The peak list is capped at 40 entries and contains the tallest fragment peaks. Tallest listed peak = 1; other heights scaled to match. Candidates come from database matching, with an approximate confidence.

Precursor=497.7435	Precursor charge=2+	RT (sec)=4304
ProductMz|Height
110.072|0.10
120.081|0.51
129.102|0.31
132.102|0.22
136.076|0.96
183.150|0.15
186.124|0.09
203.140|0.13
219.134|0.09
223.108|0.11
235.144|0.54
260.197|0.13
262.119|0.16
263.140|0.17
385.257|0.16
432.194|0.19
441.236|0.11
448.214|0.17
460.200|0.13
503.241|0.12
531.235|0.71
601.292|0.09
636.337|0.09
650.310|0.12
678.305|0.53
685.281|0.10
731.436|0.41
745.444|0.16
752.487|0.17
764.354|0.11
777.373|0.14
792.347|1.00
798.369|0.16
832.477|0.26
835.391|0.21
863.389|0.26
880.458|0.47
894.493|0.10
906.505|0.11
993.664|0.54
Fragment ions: 120.081 immonium F | 132.102 y1 | 203.140 y2 | 432.194 b8++ | 460.200 b4 | 503.241 a5 | 531.235 b5 | 650.310 a6 | 678.305 b6 | 764.354 a7 | 792.347 b7 | 835.391 a8 | 863.389 b8
Ranked matches:
1) RDGMAFNAL | 0.98
Modifications: none | Molecular formula: C42H67N13O13S | Monoisotopic mass: 993.4702 Da | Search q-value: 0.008 | Protein: Spectrin beta chain, non-erythrocytic 1 (SPTBN1, Q01082) | Precursor neutral mass: 993.472 Da

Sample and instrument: The sample was sourced from Homo sapiens. Sample details: material: primary tumor tissue (large intestine); clinical group: colorectal adenocarcinoma; extract: HLA class I peptides (W6/32 immunoprecipitation). Digestion enzyme: none used. Note that the instrument was Orbitrap Ascend.